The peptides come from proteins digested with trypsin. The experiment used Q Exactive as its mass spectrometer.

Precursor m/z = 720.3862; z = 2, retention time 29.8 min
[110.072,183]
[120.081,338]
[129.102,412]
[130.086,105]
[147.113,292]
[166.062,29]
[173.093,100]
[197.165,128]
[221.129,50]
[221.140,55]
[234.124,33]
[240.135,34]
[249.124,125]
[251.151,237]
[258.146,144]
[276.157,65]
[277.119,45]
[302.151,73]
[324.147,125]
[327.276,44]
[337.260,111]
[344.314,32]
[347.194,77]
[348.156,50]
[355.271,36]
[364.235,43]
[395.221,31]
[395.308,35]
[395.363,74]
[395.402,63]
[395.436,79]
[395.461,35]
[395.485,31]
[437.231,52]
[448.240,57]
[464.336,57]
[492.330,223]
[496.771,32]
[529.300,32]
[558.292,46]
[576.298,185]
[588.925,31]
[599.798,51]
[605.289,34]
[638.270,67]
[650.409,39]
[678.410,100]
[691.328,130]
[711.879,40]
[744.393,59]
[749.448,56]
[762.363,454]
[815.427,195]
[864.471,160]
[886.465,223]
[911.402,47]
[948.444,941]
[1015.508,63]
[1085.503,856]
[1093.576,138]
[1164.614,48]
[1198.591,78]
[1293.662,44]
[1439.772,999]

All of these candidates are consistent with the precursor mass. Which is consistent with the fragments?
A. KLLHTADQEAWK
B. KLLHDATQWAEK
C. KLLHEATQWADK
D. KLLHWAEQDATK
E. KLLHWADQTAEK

The answer is E. Matched b and y fragment ions: 8 for A, 13 for B, 8 for C, 12 for D and 20 for E.

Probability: 99%
Fragment assignments:
imm H	110.072
y1-H2O	129.102
y1-NH3	130.086
y1	147.113
int TA	173.093
int LH	251.151
y2-H2O	258.146
y2	276.157
int HW	324.147
a3	327.276
b3-H2O	337.260
y3	347.194
b3	355.271
int LLH	364.235
int LHW	437.231
y4	448.240
a4	464.336
b4	492.330
b8++	496.771
y5-H2O	558.292
y5	576.298
y10++	599.798
b5	678.410
y6	691.328
parent-NH3++	711.879
b6	749.448
y7	762.363
b7	864.471
y8	948.444
y9	1085.503
b9	1093.576
b10	1164.614
y10	1198.591
b11	1293.662
parent	1439.772